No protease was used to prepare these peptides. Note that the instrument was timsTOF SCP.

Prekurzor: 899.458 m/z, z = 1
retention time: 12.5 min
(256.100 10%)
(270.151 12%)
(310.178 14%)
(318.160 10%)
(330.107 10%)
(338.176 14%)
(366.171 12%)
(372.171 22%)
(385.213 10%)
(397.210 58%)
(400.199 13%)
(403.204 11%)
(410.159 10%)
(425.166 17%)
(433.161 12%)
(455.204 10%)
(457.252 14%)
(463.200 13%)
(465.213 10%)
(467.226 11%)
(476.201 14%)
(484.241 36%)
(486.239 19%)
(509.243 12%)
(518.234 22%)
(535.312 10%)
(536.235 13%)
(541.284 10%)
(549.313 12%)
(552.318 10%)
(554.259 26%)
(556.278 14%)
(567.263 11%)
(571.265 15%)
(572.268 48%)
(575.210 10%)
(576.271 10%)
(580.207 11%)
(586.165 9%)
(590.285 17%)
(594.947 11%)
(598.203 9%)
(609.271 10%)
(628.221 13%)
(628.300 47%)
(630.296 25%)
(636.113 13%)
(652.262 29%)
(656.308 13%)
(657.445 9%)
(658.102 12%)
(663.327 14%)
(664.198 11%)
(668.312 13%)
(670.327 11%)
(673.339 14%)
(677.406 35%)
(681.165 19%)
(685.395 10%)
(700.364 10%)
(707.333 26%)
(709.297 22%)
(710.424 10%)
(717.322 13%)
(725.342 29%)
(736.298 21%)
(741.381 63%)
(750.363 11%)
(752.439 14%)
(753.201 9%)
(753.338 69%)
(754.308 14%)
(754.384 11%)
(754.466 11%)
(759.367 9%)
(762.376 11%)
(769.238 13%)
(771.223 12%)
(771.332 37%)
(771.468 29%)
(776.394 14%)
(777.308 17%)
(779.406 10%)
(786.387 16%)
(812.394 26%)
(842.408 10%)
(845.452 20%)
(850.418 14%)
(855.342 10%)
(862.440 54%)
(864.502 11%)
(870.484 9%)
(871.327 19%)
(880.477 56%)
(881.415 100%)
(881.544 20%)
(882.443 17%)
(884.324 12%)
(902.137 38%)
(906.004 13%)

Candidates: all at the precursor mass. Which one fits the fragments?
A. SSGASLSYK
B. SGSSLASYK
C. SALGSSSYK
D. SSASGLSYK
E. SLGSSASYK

Answer: C

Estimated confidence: firm, 99%
Ion assignments: y2 at 310.178, y3 at 397.210, internal-SSSY at 425.166, y4-NH3 at 467.226, y4 at 484.241, y5-NH3 at 554.259, y5 at 571.265, b7-H2O at 572.268, b7 at 590.285, y6 at 628.300, a8 at 725.342, y7 at 741.381, b8 at 753.338, y8 at 812.394, parent-H2O at 881.415, parent-NH3 at 882.443